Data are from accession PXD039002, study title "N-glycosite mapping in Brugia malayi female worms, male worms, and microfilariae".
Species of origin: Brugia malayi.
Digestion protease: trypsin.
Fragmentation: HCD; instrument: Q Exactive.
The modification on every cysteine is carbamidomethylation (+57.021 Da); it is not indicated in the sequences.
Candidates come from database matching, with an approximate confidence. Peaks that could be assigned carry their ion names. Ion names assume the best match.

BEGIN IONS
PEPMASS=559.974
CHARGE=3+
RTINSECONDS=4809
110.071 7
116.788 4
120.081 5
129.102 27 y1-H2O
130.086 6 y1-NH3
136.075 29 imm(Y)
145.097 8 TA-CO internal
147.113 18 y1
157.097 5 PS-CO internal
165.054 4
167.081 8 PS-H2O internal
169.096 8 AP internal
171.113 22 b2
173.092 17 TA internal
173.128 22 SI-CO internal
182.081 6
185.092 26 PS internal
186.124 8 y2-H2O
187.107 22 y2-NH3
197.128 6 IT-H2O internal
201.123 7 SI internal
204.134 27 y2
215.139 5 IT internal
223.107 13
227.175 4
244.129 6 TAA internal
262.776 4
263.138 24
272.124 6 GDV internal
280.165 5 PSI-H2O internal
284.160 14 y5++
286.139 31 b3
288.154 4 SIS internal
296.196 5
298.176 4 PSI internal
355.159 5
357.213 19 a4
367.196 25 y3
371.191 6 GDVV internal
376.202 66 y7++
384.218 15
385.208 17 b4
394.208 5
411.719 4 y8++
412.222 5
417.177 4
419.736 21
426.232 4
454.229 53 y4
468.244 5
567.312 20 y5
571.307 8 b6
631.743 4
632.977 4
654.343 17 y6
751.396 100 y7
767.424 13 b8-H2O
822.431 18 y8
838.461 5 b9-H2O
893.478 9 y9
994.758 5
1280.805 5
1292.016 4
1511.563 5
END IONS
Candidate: LGDVVSITAAPSISYGK
Chance of being right: 99%
PTMs: none
Elemental formula: C75H124N18O25
Explained intensity: 81%
Cleavages seen: 13 of 16
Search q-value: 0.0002